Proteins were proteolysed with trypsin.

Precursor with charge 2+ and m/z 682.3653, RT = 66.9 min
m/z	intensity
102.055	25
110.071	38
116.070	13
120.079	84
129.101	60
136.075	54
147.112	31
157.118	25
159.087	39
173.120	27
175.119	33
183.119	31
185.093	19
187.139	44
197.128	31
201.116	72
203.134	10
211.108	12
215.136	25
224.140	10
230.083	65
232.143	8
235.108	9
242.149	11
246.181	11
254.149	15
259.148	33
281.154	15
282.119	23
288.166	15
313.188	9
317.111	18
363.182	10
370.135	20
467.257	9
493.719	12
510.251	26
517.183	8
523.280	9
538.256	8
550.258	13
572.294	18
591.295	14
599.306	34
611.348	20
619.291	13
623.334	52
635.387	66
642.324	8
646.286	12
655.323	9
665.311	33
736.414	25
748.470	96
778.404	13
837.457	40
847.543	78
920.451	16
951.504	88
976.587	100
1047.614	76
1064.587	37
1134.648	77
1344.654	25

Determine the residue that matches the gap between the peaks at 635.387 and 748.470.
The spacing of 113.083 matches leucine or isoleucine (L/I), whose residue mass is 113.084.

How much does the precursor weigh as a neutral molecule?
1362.716 Da, i.e. (m/z − 1.00728) × 2.

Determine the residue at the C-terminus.
It is arginine (R).

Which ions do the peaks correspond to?
mz,ion
102.06,E immonium
120.08,F immonium
175.12,y(1)+
317.11,b(3)+
370.14,b(4)-H2O+
517.18,b(5)+
635.39,y(5)+
748.47,y(6)+
847.54,y(7)+
976.59,y(8)+
1047.61,y(9)+
1134.65,y(10)+

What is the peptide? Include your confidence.
1) NDSAEVISFLLR (prob. 0.99)

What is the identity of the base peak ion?
You are looking at y(8)+ at m/z 976.587, which corresponds to the last 8 residues (EVISFLLR), charge 1+.

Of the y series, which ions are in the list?
y1, y5, y6, y7, y8, y9 and y10.